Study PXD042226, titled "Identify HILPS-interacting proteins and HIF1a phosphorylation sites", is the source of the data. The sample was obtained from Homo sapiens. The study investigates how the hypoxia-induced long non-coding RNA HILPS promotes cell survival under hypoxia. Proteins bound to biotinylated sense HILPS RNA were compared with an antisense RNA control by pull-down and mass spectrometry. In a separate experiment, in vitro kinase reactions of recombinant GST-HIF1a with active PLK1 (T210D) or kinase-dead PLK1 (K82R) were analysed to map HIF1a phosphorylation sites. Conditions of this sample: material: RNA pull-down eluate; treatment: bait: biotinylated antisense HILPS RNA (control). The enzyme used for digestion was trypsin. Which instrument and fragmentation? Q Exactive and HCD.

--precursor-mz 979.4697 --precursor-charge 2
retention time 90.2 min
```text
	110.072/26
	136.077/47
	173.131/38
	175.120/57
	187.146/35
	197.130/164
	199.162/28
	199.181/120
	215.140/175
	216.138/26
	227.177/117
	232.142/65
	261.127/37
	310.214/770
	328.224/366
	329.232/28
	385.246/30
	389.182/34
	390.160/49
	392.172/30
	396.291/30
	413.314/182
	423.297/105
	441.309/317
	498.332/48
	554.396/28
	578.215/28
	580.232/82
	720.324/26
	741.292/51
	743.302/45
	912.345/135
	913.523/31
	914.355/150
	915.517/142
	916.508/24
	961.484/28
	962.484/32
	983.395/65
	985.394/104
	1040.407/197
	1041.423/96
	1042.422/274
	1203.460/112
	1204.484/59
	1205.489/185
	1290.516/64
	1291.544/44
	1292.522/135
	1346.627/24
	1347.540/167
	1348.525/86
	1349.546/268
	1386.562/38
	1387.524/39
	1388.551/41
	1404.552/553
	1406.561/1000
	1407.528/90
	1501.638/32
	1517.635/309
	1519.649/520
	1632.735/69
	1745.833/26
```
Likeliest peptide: no peptide assigned
Observed mass: 1956.925 Da